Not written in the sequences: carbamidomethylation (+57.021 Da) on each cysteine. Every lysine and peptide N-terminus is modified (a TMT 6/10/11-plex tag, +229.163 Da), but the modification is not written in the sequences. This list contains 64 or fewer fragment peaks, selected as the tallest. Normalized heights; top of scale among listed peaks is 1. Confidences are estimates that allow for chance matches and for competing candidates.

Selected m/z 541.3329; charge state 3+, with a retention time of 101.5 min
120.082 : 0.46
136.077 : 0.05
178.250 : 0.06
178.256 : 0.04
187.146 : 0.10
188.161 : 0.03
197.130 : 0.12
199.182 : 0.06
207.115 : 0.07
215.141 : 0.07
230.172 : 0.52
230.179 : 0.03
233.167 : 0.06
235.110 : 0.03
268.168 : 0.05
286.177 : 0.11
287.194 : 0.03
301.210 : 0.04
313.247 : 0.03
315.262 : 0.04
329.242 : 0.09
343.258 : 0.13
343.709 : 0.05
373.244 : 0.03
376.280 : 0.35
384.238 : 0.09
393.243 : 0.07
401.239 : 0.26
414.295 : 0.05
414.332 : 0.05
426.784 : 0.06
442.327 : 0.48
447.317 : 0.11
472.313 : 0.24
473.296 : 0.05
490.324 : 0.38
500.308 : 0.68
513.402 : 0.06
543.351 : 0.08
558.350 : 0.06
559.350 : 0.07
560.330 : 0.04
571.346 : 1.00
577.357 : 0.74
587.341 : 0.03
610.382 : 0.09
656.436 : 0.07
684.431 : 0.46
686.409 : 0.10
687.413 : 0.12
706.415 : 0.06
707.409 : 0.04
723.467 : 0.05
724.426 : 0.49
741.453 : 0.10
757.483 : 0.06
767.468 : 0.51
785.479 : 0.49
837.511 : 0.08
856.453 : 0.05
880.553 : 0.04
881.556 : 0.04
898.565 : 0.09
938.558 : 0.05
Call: GNVALTLFSNK - 0.99
Mods: only the fixed ones; Molecular formula: C68[13C]8H126N16[15N]2O20; Mass error: +10.1 ppm; Share of listed intensity explained: 77%; Bond coverage: 10 of 10; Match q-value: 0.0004; Taxon: Desulfitobacterium hafniense; Order not fixed by the main ion series: none
Fragment assignments:
120.082 : 0.46 imm F
136.077 : 0.05 unassigned
178.250 : 0.06 unassigned
178.256 : 0.04 unassigned
187.146 : 0.10 int LT-28
188.161 : 0.03 unassigned
197.130 : 0.12 int LT-18
199.182 : 0.06 unassigned
207.115 : 0.07 int FS-28
215.141 : 0.07 int LT
230.172 : 0.52 whole tag
230.179 : 0.03 unassigned
233.167 : 0.06 unassigned
235.110 : 0.03 int FS
268.168 : 0.05 int ALT-18
286.177 : 0.11 int ALT
287.194 : 0.03 b1
301.210 : 0.04 unassigned
313.247 : 0.03 unassigned
315.262 : 0.04 unassigned
329.242 : 0.09 unassigned
343.258 : 0.13 unassigned
343.709 : 0.05 unassigned
373.244 : 0.03 a2
376.280 : 0.35 y1
384.238 : 0.09 unassigned
393.243 : 0.07 unassigned
401.239 : 0.26 b2
414.295 : 0.05 unassigned
414.332 : 0.05 unassigned
426.784 : 0.06 unassigned
442.327 : 0.48 unassigned
447.317 : 0.11 unassigned
472.313 : 0.24 a3
473.296 : 0.05 y2-17
490.324 : 0.38 y2
500.308 : 0.68 b3
513.402 : 0.06 unassigned
543.351 : 0.08 a4
558.350 : 0.06 unassigned
559.350 : 0.07 y3-18
560.330 : 0.04 y3-17
571.346 : 1.00 b4
577.357 : 0.74 y3
587.341 : 0.03 unassigned
610.382 : 0.09 unassigned
656.436 : 0.07 a5
684.431 : 0.46 b5
686.409 : 0.10 unassigned
687.413 : 0.12 unassigned
706.415 : 0.06 y4-18
707.409 : 0.04 unassigned
723.467 : 0.05 unassigned
724.426 : 0.49 y4
741.453 : 0.10 unassigned
757.483 : 0.06 a6
767.468 : 0.51 b6-18
785.479 : 0.49 b6
837.511 : 0.08 y5
856.453 : 0.05 unassigned
880.553 : 0.04 b7-18
881.556 : 0.04 b7-18+i
898.565 : 0.09 b7
938.558 : 0.05 y6

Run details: The material is from Desulfitobacterium hafniense DCB-2. Sample conditions: strain: DCB-2; material: cells; extract: OFF-Gel peptide fraction; fraction: 12. Protein cleavage by trypsin. Instrument = Orbitrap Fusion Lumos; fragmentation = HCD.